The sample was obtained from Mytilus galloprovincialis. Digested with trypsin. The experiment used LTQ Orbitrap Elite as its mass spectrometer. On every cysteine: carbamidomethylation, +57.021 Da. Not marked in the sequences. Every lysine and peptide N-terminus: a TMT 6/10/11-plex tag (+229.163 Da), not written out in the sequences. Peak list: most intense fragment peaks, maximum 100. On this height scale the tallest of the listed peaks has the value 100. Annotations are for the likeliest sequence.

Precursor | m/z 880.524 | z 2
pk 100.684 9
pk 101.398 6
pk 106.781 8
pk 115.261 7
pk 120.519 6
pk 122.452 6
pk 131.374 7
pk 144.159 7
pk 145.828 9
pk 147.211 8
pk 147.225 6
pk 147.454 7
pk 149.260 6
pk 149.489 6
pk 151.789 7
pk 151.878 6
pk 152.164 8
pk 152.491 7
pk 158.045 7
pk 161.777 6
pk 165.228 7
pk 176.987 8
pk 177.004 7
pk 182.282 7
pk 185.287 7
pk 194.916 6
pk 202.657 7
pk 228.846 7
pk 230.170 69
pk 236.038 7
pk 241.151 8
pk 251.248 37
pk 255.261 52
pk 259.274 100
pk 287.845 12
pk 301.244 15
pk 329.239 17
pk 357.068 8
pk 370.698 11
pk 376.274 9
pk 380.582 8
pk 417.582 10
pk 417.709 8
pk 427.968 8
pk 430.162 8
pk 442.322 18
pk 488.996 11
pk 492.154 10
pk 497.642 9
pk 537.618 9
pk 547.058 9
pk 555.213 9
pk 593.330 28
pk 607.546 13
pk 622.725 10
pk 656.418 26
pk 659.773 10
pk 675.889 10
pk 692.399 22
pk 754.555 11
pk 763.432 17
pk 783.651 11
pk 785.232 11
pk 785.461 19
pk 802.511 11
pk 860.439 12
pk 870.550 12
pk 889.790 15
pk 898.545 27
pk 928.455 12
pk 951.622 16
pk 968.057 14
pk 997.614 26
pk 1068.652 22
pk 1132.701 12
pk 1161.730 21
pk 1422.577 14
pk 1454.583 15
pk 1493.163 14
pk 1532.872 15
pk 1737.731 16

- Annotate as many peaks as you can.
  [(376.27, "y1"), (593.33, "y3"), (692.40, "y4"), (763.43, "y5"), (329.24, "b1"), (442.32, "b2"), (656.42, "b4"), (785.46, "b5"), (898.55, "b6"), (997.61, "b7"), (1068.65, "b8"), (301.24, "a1"), (870.55, "a6"), (230.17, "cleaved tag")]

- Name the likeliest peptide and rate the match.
  1. VLVDELVAVGCK, almost certain, 99%